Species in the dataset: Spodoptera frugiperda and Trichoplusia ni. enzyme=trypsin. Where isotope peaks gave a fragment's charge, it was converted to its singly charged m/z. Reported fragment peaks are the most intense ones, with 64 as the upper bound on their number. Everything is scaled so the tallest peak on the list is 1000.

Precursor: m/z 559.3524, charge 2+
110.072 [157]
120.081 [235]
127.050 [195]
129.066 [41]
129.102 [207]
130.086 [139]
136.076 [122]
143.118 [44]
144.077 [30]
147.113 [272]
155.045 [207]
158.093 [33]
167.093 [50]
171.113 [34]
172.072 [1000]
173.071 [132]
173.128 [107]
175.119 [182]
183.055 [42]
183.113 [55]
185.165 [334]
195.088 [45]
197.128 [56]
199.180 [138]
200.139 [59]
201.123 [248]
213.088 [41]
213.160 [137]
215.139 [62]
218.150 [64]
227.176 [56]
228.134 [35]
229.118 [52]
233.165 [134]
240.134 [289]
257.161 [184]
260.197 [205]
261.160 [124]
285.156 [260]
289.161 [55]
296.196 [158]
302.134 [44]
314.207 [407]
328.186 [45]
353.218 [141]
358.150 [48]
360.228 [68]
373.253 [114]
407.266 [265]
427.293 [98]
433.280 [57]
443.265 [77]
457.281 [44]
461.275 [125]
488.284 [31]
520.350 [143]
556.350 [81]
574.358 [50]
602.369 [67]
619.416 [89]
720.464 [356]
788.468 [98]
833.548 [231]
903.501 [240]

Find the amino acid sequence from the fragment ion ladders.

A precursor at m/z 559.3524 with charge 2+ means a neutral mass of 1116.690 Da.

Start at 19.018 (water plus a proton) and follow the y series from the C-terminus:
y1 147.113: +128.095 = K
y2 260.197: +113.084 = L/I
y3 407.266: +147.069 = F
y4 520.350: +113.084 = L/I
y5 619.416: +99.066 = V
y6 720.464: +101.048 = T
y7 833.548: +113.084 = L/I
Step from the last y ion to MH+: 284.15 = a gap consistent with Q + R

Here is the b series, read from the N-terminus and starting from a proton (1.007):
b2 172.072: +171.065 = a gap consistent with G + N
b3 285.156: +113.084 = L/I

What the steps support is {171.065}LLTVLFLK; they leave the rest open. L = Leu or Ile.

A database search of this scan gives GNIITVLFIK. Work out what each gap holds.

Gap 171.065 -> GN (171.064)
The peptide's calculated mass is 1116.691 Da.

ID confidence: confident
Identified fragments:
- y1, 147.113
- y2, 260.197
- y3, 407.266
- y4, 520.350
- y5, 619.416
- y6, 720.464
- y7, 833.548
- b2, 172.072
- b3, 285.156
- y1-H2O, 129.102
- y1-NH3, 130.086
- b2-NH3, 155.045
- a2, 144.077
- a3, 257.161
- internal TV-CO, 173.128
- internal TV-H2O, 183.113
- internal VL-CO, 185.165
- internal IT-H2O, 197.128
- internal II-CO, 199.180
- internal NI-CO, 200.139
- internal TV, 201.123
- internal VL, 213.160
- internal IT, 215.139
- internal II, 227.176
- internal NI, 228.134
- internal LF-CO, 233.165
- internal LF, 261.160
- internal ITV-H2O, 296.196
- internal ITV, 314.207
- internal VLF, 360.228
- internal IITV, 427.293
- internal TVLF, 461.275
- imm F, 120.081